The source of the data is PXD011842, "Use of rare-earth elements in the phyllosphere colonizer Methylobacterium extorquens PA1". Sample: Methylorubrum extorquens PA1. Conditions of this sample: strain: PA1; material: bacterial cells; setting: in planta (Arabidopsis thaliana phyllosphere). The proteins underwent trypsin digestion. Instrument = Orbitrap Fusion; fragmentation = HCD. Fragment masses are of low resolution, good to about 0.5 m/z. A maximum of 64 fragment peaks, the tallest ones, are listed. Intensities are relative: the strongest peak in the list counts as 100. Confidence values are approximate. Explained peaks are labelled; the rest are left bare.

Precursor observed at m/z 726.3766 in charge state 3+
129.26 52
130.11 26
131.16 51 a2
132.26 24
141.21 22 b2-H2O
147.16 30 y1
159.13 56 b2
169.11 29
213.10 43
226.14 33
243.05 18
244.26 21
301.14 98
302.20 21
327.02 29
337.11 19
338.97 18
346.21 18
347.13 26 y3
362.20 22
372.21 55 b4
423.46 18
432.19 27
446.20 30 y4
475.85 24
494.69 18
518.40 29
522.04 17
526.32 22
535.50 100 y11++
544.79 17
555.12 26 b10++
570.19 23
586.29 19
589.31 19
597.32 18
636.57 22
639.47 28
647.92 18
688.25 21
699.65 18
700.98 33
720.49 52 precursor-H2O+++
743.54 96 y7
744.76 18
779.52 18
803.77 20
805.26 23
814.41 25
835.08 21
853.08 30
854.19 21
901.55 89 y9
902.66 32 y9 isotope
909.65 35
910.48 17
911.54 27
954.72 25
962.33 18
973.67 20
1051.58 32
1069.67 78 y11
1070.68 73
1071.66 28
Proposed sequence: SAVNYTTENQPAGTPTVVSIK
Reliability: 0.99
Next best: none
Molecular formula: C94H153N25O34
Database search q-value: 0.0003
Residues whose order the peaks leave open: S1-A2, V3-N4, Y5-Q10, P11-A12, G13-T14, P15-V17, S19-I20